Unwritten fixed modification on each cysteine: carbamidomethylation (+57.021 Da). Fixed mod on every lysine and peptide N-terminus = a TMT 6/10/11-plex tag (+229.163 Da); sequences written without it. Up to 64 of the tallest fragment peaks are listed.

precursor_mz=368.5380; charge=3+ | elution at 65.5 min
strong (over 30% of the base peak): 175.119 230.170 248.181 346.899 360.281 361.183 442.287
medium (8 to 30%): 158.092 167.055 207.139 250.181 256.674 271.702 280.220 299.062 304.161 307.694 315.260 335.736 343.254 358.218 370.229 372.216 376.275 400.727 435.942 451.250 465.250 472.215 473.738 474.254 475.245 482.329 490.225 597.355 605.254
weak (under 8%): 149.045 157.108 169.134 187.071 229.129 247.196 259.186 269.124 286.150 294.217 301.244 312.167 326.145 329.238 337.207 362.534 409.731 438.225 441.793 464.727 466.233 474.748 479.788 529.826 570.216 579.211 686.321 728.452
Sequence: LRDEGER
Probability correct: 99%
Calculated mass: 1102.5934 Da
Explained intensity: 47%
Neutral mass: 1102.592 Da
Marked peaks:
- y1-H2O, 157.108
- y1-NH3, 158.092
- y1, 175.119
- intact tag, 230.170
- b2++, 250.181
- y2-H2O, 286.150
- y2, 304.161
- b3++, 307.694
- a1, 315.260
- b1, 343.254
- y3, 361.183
- parent-H2O+++, 362.534
- b4++, 372.216
- b5++, 400.727
- b6++, 465.250
- y4-H2O, 472.215
- b2-NH3, 482.329
- y4, 490.225
- b3-NH3, 597.355
- y5, 605.254

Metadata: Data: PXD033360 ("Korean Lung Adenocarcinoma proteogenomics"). Organism(s): Homo sapiens. Experimental condition: material: lung tissue; clinical group: never-smoker lung adenocarcinoma without EGFR or ALK alteration; extract: tryptic peptides, high-pH reversed-phase fraction, global proteome; fraction: 19. Protease used: trypsin. Recorded with HCD fragmentation (instrument: Q Exactive).